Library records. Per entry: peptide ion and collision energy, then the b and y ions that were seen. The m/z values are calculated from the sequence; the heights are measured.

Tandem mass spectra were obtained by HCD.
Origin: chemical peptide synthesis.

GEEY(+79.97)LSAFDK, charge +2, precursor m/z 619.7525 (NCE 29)
```text
{147.113, 20%} = y1
{187.071, 89%} = b2
{262.140, 44%} = y2
{316.114, 19%} = b3
{409.208, 54%} = y3
{480.245, 52%} = y4
{526.720, 37%} = y8++
{559.144, 30%} = b4
{567.277, 100%} = y5
{591.242, 4%} = y9++
{672.228, 5%} = b5
{680.361, 77%} = y6
{759.260, 1%} = b6
{830.297, 2%} = b7
{923.391, 83%} = y7
{977.365, 1%} = b8
{1052.434, 87%} = y8
```

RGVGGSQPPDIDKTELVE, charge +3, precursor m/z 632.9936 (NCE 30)
```text
{148.060, 23%} = y1
{247.129, 12%} = y2
{313.198, 1%} = b3
{321.670, 3%} = b7++
{370.196, 2%} = b8++
{427.241, 5%} = b5
{489.255, 1%} = y4
{514.273, 9%} = b6
{532.778, 1%} = b11++
{579.798, 4%} = y10++
{628.324, 65%} = y11++
{642.332, 100%} = b7
{704.863, 2%} = b14++
{718.398, 1%} = y6
{739.385, 2%} = b8
{769.384, 15%} = b15++
{825.926, 9%} = b16++
{833.425, 4%} = y7
{875.460, 2%} = b17++
{946.509, 1%} = y8
{951.464, 6%} = b10
{1061.536, 3%} = y9
{1064.548, 5%} = b11
{1158.589, 11%} = y10
{1179.575, 3%} = b12
{1255.642, 5%} = y11
```

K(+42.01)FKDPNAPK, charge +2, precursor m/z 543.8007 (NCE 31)
```text
{147.113, 11%} = y1
{244.166, 88%} = y2
{315.203, 15%} = y3
{318.181, 16%} = b2
{385.214, 2%} = y7++
{386.703, 8%} = b6++
{422.222, 4%} = b7++
{429.246, 3%} = y4
{446.276, 7%} = b3
{458.748, 3%} = y8++
{470.748, 3%} = b8++
{526.298, 100%} = y5
{561.303, 90%} = b4
{641.325, 15%} = y6
{769.420, 37%} = y7
{772.399, 9%} = b6
{843.436, 45%} = b7
{916.489, 18%} = y8
```

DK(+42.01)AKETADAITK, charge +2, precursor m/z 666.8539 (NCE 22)
```text
{147.113, 34%} = y1
{248.160, 76%} = y2
{286.140, 28%} = b2
{357.177, 33%} = b3
{432.282, 64%} = y4
{486.735, 8%} = b9++
{524.288, 10%} = y10++
{543.277, 7%} = b10++
{593.801, 11%} = b11++
{609.340, 100%} = y11++
{614.314, 8%} = b5
{719.393, 14%} = y7
{786.399, 11%} = b7
{848.436, 38%} = y8
{901.426, 68%} = b8
{972.463, 22%} = b9
{976.531, 24%} = y9
{1047.568, 43%} = y10
{1085.547, 51%} = b10
{1186.595, 27%} = b11
```